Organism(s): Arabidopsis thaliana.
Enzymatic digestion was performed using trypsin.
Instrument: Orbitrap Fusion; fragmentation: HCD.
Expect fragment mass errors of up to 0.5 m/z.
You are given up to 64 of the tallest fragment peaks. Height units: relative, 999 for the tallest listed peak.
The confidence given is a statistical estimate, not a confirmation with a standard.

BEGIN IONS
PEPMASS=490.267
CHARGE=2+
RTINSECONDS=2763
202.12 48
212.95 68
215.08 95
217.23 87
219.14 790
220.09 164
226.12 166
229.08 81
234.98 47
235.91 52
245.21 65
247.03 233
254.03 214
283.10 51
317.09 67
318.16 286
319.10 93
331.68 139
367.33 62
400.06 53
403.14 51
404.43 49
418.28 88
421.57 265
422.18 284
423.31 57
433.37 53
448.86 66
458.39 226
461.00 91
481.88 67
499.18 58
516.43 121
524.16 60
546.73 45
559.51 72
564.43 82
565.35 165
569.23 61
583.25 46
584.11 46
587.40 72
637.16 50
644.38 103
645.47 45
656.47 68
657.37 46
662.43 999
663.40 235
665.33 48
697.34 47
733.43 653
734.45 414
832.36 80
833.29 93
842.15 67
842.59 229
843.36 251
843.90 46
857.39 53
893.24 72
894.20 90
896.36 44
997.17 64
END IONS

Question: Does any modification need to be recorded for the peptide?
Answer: Yes. The peptide carries the following: oxidation on M1.

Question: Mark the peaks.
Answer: {"y3": 317.09, "y4": 418.28, "y5": 565.35, "y6": 662.43, "y6^2": 331.68, "y7": 733.43, "y7^2": 367.33, "y8": 832.36, "b2": 247.03, "b3": 318.16, "b8": 833.29, "y6-18": 644.38, "b2-18": 229.08, "a2": 219.14}

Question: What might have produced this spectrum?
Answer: M[+15.9949]VAPFTGLK - almost certain, 99%

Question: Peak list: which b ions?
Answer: b2, b3 and b8.

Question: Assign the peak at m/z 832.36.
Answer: What appears at m/z 832.36 is y8, namely the last 8 residues (VAPFTGLK), charge 1+.

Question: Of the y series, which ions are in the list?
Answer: y3, y4, y5, y6, y7 and y8.

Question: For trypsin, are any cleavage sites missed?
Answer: There are none.